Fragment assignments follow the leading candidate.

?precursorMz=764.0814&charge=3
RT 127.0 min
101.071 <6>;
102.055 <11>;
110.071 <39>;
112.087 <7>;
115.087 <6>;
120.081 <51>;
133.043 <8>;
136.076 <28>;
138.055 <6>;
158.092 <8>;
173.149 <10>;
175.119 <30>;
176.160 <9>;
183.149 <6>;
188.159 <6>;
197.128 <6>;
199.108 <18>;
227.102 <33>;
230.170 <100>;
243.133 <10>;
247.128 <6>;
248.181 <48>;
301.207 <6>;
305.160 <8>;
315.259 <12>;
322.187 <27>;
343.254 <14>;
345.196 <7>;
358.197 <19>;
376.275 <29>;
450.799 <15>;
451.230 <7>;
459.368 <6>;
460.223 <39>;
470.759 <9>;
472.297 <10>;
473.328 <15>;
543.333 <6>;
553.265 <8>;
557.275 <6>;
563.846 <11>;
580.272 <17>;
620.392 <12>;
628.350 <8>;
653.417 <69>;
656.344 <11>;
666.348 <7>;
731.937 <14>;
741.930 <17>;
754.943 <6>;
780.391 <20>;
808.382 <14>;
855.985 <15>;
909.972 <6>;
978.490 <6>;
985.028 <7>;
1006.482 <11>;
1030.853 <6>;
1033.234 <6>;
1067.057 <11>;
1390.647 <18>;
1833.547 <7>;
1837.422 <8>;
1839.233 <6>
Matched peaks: 175.119 y1 +R | 322.187 y2 +F | 451.230 y3 +E | 580.272 y4 +E | 808.382 y6 +LD | 1390.647 y11 | 909.972 y13^2+ +AK(tmt) | 343.254 b1 +(tmt)-L | 472.297 b2 +E | 543.333 b3 +A | 450.799 b4^2+ +K(tmt) | 563.846 b6^2+ +PE | 620.392 b7^2+ +L | 741.930 b9^2+ +QD | 855.985 b11^2+ +LD | 985.028 b13^2+ +EE | 158.092 y1-NH3 | 305.160 y2-NH3 | 315.259 a1 | 101.071 imm Q | 102.055 imm E | 112.087 imm R-NH3 | 120.081 imm F | 230.170 intact tag
Putative IDs: {"(tmt)-LEAK(tmt)PELQDLDEEFR": "99%"}
PTMs: a TMT 6/10/11-plex tag on the N-terminus and a TMT 6/10/11-plex tag on K4 | Molecular formula: C96[13C]8H166N22[15N]2O33 | Calculated monoisotopic mass: 2289.2258 Da | Precursor error: -1.5 ppm | Share of listed intensity explained: 43% | Bonds covered: 11 of 14 | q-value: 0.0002 | Source protein: WASH complex subunit 5 (Washc5, Q8C2E7) | Protein's organism: Mus musculus | Precursor neutral mass: 2289.222 Da | Residues the ladder does not order: P5-E6, Q8-D9, L10-D11

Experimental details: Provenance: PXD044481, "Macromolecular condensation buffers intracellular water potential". The origin of the sample is Mus musculus. Primary mouse lung fibroblasts were adapted for two weeks to different temperatures and medium osmolarities to study proteome and phosphoproteome adaptation to changes in water potential. Ten samples (five conditions in duplicate) were TMT-labelled, pooled and fractionated. Protease used: trypsin. How were the spectra acquired? On Q Exactive, using HCD.